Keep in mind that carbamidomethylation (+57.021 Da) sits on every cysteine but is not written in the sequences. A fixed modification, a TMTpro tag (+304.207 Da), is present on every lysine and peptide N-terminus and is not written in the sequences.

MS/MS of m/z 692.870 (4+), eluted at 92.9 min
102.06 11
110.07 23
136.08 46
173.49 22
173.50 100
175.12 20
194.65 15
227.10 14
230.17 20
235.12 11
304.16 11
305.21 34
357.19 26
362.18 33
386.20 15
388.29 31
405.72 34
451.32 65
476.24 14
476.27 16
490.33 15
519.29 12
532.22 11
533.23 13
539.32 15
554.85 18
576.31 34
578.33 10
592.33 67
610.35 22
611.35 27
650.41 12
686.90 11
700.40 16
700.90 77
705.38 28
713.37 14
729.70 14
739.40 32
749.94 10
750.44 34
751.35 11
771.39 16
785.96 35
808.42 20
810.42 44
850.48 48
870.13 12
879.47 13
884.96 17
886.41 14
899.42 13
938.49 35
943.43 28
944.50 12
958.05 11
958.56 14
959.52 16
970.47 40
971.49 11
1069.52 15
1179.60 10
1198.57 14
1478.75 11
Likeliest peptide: IKEEYEVAEMGAPHGSASVR
ID confidence: firm
Modifications: only the fixed ones
Molecular formula: C108[13C]14H196N28[15N]4O38S
Monoisotopic mass: 2767.4460 Da
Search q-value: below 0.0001
Species: Mus musculus
Neutral mass: 2767.451 Da
Residues the ladder does not order: I1-E3, Y5-E6, S16-V19
Assignments: 102.06 E immonium, 110.07 H immonium, 136.08 Y immonium, 175.12 y1, 305.21 cleaved tag, 357.19 y7^2, 405.72 y8^2, 490.33 b3^2, 519.29 y5, 554.85 b4^2, 576.31 y6, 700.90 b6^2, 713.37 y7, 750.44 b7^2, 785.96 b8^2, 810.42 y8, 850.48 b9^2, 886.41 y17-18^2, 938.49 y10, 944.50 b11^2, 1069.52 y11, 1198.57 y12
Probably co-isolated: SFAECAYGDCCK [z=3] - 451.32 y1, 539.32 b2, 610.35 b3, 611.35 y2, 739.40 b4, 771.39 y3, 943.43 y5, 970.47 b6

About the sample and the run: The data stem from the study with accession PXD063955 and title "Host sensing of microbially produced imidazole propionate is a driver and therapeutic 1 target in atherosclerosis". The origin of the sample is Mus musculus. Proteins were cut into peptides with trypsin. Spectra from Orbitrap Fusion, fragmentation method HCD.